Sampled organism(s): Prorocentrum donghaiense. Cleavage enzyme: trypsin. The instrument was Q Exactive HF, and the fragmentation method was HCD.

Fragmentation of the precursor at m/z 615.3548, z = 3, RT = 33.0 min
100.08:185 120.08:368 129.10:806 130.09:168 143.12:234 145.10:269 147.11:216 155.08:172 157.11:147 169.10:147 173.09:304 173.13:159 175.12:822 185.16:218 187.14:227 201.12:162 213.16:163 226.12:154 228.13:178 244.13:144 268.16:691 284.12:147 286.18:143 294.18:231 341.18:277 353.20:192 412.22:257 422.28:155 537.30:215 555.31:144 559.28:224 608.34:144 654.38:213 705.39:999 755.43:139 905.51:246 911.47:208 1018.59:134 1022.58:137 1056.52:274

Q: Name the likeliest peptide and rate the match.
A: ATLVTPDKLTVPADKFK, probability 0.99

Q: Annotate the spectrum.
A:
705.39	y6
129.10	y1-H2O
268.16	b3-H2O
120.08	imm. F
173.09	b2
341.18	int(PDK)
145.10	a2
412.22	int(PADK)
905.51	y8
294.18	y2
559.28	int(PADKF)
185.16	int(LV-CO)
147.11	y1
537.30	y4
654.38	b13(2+)
353.20	y6(2+)
155.08	b2-H2O
130.09	y1-NH3
213.16	int(LV)
201.12	int(VT)
173.13	int(VT-CO)
422.28	y3
284.12	int(PAD)
169.10	int(PA)
244.13	int(DK)
608.34	y5
555.31	int(PDKLT)
286.18	b3
1022.58	b10-H2O
1018.59	y9